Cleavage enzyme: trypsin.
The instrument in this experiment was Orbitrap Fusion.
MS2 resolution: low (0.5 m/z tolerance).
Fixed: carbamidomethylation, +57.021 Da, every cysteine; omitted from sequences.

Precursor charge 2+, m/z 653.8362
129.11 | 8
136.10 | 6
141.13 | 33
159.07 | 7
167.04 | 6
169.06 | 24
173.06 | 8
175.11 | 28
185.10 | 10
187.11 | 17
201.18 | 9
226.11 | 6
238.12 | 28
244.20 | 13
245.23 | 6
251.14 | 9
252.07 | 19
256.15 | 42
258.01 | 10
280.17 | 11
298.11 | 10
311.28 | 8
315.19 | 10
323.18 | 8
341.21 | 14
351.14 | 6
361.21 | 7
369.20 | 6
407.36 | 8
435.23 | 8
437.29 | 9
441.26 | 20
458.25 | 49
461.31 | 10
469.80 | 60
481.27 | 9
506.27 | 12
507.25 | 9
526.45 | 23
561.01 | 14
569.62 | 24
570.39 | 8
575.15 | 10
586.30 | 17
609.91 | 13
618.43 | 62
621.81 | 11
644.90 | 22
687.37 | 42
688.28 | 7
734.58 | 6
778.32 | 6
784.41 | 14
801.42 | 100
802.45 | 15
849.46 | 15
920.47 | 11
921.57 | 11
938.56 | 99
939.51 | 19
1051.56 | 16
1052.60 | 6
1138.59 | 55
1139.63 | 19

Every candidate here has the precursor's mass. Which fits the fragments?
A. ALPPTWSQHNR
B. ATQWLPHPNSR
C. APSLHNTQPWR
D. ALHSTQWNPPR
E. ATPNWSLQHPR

C, sequence APSLHNTQPWR. The counts of b and y ions that match are 3 for A, 4 for B, 18 for C, 6 for D and 5 for E.

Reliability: confident
Labelled peaks:
ion	m/z
y6	801.42
y7	938.56
y10^2	618.43
y7^2	469.80
y9	1138.59
y3	458.25
b3	256.15
y5	687.37
a2	141.13
b3-H2O	238.12
y1	175.11
b2	169.06
y8^2	526.45
prec-H2O^2	644.90
y3-NH3	441.26
y7 13C	939.51
y9 13C	1139.63
y4	586.30
y8	1051.56
b8	849.46
y6 13C	802.45
y6-NH3	784.41
a4	341.21
b5	506.27
y7-H2O	920.47
immonium W	159.07
y5 13C	688.28
y2	361.21
b4-H2O	351.14
b4	369.20
y8 13C	1052.60